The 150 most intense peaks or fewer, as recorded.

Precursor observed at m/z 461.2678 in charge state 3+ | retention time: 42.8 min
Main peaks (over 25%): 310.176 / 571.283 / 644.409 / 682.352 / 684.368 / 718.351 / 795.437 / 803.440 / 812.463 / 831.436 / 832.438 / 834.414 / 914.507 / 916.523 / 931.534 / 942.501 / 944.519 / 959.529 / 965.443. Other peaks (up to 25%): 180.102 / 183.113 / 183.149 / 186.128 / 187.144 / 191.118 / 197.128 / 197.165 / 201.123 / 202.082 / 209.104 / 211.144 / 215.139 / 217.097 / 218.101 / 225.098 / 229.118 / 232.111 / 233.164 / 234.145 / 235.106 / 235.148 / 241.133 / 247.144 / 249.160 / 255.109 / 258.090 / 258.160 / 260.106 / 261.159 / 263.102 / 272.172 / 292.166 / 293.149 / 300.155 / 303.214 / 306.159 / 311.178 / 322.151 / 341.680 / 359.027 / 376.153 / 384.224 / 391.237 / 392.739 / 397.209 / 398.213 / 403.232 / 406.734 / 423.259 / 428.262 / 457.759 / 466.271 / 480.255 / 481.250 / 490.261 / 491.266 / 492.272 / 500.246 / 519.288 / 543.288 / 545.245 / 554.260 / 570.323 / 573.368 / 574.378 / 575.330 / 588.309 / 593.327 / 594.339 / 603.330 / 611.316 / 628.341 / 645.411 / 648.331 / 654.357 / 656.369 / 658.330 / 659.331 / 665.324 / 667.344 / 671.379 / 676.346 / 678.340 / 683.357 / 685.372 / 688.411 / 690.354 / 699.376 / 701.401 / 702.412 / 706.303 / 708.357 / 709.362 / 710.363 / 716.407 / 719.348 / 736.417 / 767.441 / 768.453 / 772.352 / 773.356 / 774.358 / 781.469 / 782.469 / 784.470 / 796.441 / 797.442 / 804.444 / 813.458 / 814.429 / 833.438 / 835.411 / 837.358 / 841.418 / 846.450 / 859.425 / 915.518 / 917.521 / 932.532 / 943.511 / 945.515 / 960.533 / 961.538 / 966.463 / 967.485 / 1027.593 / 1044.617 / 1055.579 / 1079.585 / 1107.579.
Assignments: 292.166 y2-H2O, 293.149 y2-NH3, 300.155 int. DAL, 306.159 b5-NH3(2+), 310.176 y2, 311.178 y2 13C, 341.680 b6-NH3(2+), 406.734 b7(2+), 423.259 y3, 500.246 int. LDRD, 570.323 y4, 611.316 b5-NH3, 628.341 b5, 671.379 a6, 682.352 b6-NH3, 683.357 b6-NH3 13C, 699.376 b6, 784.470 a7, 795.437 b7-NH3, 796.441 b7-NH3 13C, 797.442 b7-NH3 13C2, 812.463 b7, 931.534 a8, 932.532 a8 13C, 942.501 b8-NH3, 943.511 b8-NH3 13C, 959.529 b8, 960.533 b8 13C, 961.538 b8 13C2, 1055.579 b9-NH3
Candidates:
#1 KLDRDALFIYK [very high, 99%]
Modifications: none
Elemental formula: C65H104N16O17
Matched intensity: 28%
Cleavages seen: 5 of 10
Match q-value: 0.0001
Protein: Enkurin domain-containing protein (LMXM_20_0270, E9AUG8)
Position in protein: 332-342
Taxon: Leishmania mexicana
Order taken from the database: K1-D5, Y10-K11

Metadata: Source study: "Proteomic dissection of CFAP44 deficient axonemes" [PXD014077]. Sample origin: Leishmania mexicana MHOM/GT/2001/U1103. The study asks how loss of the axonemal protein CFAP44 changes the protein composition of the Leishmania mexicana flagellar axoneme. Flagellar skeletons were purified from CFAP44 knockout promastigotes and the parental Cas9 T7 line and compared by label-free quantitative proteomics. Sample details: strain: MHOM/GT/2001/U1103 Cas9 T7; material: flagellar skeletons (axonemes) of promastigotes; genotype: parental (Cas9 T7); extract: detergent- and salt-insoluble flagellar skeleton fraction. Proteins were digested with trypsin. MS/MS on Q Exactive, fragmentation by HCD.